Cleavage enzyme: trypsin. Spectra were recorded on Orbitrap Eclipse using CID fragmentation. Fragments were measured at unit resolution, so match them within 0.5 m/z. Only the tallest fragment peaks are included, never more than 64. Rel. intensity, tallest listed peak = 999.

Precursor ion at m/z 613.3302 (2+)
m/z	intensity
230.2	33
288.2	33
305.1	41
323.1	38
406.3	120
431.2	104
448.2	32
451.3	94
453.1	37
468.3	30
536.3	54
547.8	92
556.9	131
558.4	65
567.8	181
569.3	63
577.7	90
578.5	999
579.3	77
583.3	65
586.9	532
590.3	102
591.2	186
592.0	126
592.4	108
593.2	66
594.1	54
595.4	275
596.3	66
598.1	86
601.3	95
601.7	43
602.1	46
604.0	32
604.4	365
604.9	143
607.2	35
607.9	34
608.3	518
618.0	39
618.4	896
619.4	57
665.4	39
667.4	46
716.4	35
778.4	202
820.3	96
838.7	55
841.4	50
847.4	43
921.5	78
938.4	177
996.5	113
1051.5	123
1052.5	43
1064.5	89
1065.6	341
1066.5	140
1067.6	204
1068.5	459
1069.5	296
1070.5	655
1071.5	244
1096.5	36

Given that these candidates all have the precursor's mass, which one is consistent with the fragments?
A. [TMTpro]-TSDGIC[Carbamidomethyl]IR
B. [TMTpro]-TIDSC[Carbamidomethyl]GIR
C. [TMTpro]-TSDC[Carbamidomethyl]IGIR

(A)
Series b and y, matched ions: 10 for A, 6 for B and 8 for C.

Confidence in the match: 0.99
Ions assigned:
288.2: y2
448.2: y3
618.4: y5
820.3: y7
406.3: b1
608.3: b3
665.4: b4
778.4: b5
938.4: b6
1051.5: b7
431.2: y3-NH3
601.3: y5-NH3
716.4: y6-NH3
590.3: b3-H2O
604.4: parent-H2O^2
619.4: y5 iso1
1052.5: b7 iso1